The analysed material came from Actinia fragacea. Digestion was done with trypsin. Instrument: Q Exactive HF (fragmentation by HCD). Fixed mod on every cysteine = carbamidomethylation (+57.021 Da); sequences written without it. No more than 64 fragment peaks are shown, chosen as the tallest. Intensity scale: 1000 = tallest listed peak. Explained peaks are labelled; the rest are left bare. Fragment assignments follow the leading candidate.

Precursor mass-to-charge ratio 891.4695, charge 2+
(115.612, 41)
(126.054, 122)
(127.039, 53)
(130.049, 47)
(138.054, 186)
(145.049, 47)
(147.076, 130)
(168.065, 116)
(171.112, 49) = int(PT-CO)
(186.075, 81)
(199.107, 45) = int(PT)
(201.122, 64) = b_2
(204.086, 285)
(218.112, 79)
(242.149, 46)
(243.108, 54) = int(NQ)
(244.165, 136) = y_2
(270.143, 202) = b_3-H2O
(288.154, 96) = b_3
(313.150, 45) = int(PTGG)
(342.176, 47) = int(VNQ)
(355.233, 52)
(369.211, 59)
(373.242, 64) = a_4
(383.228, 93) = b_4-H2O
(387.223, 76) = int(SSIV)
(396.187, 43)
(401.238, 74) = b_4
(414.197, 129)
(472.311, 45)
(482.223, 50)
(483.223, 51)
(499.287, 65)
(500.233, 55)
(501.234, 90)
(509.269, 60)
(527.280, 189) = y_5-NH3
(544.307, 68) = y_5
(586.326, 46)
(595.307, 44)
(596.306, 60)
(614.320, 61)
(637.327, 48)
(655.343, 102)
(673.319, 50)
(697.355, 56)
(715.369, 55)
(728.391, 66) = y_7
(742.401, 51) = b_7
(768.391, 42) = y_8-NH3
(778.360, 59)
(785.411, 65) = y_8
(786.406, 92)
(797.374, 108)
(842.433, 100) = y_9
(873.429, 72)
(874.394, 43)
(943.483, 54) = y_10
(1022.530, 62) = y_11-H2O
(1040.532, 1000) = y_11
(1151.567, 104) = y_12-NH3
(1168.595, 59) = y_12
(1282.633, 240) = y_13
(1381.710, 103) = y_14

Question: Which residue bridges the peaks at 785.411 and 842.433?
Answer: They sit 57.022 apart, and that matches glycine (G) (residue mass 57.021).

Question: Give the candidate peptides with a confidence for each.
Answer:
1. LSSIVNQPTGGPSTAQPK	secure, 99%

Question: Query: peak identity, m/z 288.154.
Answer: Peak m/z 288.154 -> b_3: the first 3 residues (LSS), charge 1+.

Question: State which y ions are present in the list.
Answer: y2, y5, y7, y8, y9, y10, y11, y12, y13 and y14.

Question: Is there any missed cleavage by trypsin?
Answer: No, none.

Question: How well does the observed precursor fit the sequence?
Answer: The calculated m/z comes out at 891.4732, for an error of -4.2 ppm.